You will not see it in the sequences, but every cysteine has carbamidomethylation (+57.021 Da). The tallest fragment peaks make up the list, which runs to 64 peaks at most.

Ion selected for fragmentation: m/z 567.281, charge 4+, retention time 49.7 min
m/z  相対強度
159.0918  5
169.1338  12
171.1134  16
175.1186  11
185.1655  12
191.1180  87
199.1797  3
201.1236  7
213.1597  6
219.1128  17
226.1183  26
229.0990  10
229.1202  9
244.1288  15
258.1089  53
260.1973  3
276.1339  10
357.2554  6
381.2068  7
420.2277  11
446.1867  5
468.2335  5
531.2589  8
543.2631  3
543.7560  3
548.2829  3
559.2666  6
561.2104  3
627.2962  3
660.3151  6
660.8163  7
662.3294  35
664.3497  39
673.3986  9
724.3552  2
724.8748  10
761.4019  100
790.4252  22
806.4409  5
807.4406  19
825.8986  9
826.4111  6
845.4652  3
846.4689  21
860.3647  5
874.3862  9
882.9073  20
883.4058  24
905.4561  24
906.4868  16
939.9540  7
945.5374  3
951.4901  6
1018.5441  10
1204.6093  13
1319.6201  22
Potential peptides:
#1 AFGLIDSDKN[Deamidated]GEIDKNQCIK, probability 99%
Modifications: deamidation on N10
Chemical formula: C96H156N26O35S
Theoretical neutral mass: 2265.0947 Da
Cleavages seen: 13 of 19
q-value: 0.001
Precursor neutral mass: 2265.095 Da
Peaks accounted for:
* 191.1180 = a2
* 219.1128 = b2
* 260.1973 = y2
* 276.1339 = b3
* 420.2277 = y3
* 446.1867 = int DSDK
* 531.2589 = y4-NH3
* 548.2829 = y4
* 660.3151 = y11 2+
* 660.8163 = y11 2+ isotope
* 662.3294 = y5
* 724.3552 = y12 2+
* 790.4252 = y6
* 874.3862 = y15-NH3 2+
* 882.9073 = y15 2+
* 883.4058 = y15 2+ isotope
* 905.4561 = y7
* 1018.5441 = y8
* 1204.6093 = y10
* 1319.6201 = y11

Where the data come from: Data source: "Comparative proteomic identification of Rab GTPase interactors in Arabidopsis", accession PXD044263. Sample origin: Arabidopsis thaliana. Recorded for this sample: strain: Col-0; material: roots; treatment: naphthyl acetic acid; dose: 5 µM; time: 3 days after treatment (17 days growth); medium: 0.3x Murashige and Skoog, 1% sucrose, liquid; extract: anti-GFP co-immunoprecipitation of crosslinked microsomes. Protease used: trypsin. The data come from Q Exactive.